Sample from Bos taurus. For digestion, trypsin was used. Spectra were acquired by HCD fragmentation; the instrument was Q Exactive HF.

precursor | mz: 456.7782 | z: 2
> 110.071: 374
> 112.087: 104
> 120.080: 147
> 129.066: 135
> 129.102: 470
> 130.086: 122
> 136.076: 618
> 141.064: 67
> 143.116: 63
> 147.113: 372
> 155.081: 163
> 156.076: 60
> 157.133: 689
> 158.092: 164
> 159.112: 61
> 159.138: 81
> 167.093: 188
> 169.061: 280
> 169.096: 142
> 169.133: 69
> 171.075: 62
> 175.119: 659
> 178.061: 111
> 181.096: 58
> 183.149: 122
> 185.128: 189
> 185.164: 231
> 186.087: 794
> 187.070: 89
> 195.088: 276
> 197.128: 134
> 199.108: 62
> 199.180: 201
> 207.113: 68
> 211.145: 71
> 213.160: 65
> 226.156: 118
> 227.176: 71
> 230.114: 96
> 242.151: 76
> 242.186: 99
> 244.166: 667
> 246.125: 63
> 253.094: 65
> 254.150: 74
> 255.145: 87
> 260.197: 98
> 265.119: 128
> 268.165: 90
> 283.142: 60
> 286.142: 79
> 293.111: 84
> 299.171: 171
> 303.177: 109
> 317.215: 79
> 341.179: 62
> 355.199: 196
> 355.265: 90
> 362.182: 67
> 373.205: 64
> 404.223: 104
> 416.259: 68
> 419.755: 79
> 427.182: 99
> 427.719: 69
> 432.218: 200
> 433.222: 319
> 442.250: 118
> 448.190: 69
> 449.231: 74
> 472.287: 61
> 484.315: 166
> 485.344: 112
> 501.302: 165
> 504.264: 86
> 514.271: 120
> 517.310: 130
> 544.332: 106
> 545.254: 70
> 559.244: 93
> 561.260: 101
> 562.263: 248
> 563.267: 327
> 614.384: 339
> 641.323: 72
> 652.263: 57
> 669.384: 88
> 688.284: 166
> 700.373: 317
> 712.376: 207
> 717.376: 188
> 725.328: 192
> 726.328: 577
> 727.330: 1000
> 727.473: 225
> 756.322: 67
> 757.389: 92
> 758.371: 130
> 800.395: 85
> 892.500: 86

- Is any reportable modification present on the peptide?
  None.

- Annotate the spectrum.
  147.113: y1 +K | 244.166: y2 +P | 373.205: y3 +E | 501.302: y4 +K | 614.384: y5 +L | 727.473: y6 +I | 186.087: b2 +GQ | 299.171: b3 +I | 669.384: b6 +LKE | 129.102: y1-H2O | 130.086: y1-NH3 | 226.156: y2-H2O | 355.199: y3-H2O | 242.151: y4-H2O²⁺ | 419.755: y7-NH3²⁺ | 169.061: b2-NH3 | 158.092: a2 | 484.315: internal-ILKE

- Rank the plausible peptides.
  {"GQILKEPK": "99%"}

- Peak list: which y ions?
  y1, y2, y3, y4, y5 and y6.

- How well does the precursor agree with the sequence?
  Referenced to the computed m/z of 456.7793, the error is -2.4 ppm.